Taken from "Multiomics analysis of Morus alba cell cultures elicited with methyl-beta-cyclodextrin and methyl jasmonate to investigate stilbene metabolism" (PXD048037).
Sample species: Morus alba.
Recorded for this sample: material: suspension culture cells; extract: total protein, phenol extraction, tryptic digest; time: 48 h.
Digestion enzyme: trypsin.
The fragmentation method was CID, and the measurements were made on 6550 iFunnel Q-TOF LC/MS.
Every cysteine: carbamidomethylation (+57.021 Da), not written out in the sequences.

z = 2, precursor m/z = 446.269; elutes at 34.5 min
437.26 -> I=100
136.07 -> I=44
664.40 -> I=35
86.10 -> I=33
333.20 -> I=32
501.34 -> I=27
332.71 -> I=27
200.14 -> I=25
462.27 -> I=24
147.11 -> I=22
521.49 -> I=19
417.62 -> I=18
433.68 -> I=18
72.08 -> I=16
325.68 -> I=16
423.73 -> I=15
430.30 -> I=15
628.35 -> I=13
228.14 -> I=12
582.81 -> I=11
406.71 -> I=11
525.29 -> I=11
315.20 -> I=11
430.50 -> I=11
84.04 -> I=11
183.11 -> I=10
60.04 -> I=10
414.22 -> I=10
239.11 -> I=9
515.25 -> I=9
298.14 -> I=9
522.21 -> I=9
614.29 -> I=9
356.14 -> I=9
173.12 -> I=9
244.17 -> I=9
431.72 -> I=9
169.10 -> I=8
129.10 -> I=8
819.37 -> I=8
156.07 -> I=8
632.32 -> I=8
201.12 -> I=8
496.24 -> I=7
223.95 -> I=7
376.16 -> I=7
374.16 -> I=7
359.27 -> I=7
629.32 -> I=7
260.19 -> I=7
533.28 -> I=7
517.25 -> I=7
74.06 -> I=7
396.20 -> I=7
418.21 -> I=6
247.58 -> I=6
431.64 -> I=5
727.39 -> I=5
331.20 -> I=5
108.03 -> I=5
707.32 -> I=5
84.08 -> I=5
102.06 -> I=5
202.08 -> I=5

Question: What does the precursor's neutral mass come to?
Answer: Mass (neutral) 890.523 Da, computed as (m/z − 1.00728) × 2.

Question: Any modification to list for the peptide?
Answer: No reportable modification.

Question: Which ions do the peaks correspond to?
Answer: 86.10 -> imm. L/I, 129.10 -> y1-H2O, 136.07 -> imm. Y, 147.11 -> y1, 200.14 -> a2, 228.14 -> b2, 332.71 -> y6++, 359.27 -> y3, 430.30 -> y4, 437.26 -> p-H2O++, 501.34 -> y5, 533.28 -> b5, 628.35 -> b6-H2O, 664.40 -> y6

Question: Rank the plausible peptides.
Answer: QVYAAIVK (probable, 95%)

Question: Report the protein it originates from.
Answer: Uricase (L484_012597, W9QVV0, Morus notabilis), residues 99 to 106.

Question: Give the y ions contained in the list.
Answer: y1, y3, y4, y5 and y6.